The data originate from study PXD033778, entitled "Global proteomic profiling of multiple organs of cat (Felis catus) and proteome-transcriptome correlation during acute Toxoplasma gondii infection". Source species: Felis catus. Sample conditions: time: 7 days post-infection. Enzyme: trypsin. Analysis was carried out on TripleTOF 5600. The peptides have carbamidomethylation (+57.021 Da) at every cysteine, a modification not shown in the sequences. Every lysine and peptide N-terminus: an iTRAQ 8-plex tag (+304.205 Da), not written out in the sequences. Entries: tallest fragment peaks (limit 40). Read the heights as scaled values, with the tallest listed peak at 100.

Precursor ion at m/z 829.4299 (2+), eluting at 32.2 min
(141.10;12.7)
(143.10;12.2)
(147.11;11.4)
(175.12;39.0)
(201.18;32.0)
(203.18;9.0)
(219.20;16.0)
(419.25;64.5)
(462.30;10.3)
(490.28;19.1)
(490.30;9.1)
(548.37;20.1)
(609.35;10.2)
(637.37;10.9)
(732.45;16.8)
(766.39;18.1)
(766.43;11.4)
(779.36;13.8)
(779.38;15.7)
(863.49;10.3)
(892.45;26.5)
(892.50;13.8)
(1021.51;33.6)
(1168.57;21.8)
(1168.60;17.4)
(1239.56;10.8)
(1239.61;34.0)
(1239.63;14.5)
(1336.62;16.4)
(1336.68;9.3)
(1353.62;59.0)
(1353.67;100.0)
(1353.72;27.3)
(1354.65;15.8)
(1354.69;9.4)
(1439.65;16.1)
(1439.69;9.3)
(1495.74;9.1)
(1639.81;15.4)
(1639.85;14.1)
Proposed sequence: NAFEISGSMIER
Match confidence: near certain, 99%
Formula: C64[13C]7H116N19[15N]O23S
Backbone bonds with an ion: 7 of 11
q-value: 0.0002
From protein: Rho guanine nucleotide exchange factor 7 (ARHGEF7, A0ABI7WKF2)
Position in protein: 582-593
Protein's organism: Felis catus
Observed mass: 1656.845 Da
Peaks accounted for: [(175.12, "y1"), (419.25, "b1"), (462.30, "a2"), (490.28, "b2"), (637.37, "b3"), (766.39, "b4"), (779.36, "y7"), (892.45, "y8"), (1021.51, "y9"), (1168.57, "y10"), (1239.61, "y11"), (1336.68, "b10-H2O"), (1354.69, "b10")]